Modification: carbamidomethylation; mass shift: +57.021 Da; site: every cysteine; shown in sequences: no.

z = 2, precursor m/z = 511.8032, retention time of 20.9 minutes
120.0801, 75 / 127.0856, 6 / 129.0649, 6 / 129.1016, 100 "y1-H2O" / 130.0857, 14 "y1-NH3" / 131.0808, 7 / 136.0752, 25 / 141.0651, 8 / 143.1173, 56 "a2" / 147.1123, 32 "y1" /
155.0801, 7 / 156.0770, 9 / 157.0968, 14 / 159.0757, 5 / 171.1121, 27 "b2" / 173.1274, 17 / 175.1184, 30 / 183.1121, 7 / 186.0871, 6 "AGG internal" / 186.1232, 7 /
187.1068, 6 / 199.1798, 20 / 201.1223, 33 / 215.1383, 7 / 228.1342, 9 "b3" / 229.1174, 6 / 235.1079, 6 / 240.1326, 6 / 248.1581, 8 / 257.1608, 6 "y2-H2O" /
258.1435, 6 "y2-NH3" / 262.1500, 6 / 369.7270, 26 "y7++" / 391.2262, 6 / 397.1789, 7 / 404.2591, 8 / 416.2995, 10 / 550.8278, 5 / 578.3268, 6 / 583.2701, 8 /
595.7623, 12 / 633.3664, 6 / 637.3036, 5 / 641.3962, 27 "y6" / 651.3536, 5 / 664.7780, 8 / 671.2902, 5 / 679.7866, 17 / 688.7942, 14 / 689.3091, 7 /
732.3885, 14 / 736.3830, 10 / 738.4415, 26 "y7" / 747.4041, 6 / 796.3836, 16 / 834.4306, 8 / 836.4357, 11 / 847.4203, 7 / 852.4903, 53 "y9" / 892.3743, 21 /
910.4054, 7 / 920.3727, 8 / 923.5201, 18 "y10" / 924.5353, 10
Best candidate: VAGGPPGIVQK
Confidence: secure, 99%
Modifications: none | Intensity explained: 42% | Cleavages seen: 6 of 10 | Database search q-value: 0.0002 | Protein: FHA domain-containing protein (mcrs-1, G5ED60) | Residues: 456-466 | Neutral mass: 1021.592 Da | Residues whose order the peaks leave open: P6-Q10

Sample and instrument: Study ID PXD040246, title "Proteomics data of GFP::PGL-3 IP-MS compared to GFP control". The sample derives from Caenorhabditis elegans. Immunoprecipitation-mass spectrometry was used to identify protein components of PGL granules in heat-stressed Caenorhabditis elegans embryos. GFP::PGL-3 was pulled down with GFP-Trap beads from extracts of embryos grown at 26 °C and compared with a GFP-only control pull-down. Experimental condition: material: embryos; treatment: heat stress (26 °C); extract: GFP-Trap immunoprecipitation. Digestion enzyme: trypsin. Mass spectrometer: Orbitrap Exploris 480. Fragmentation method: HCD.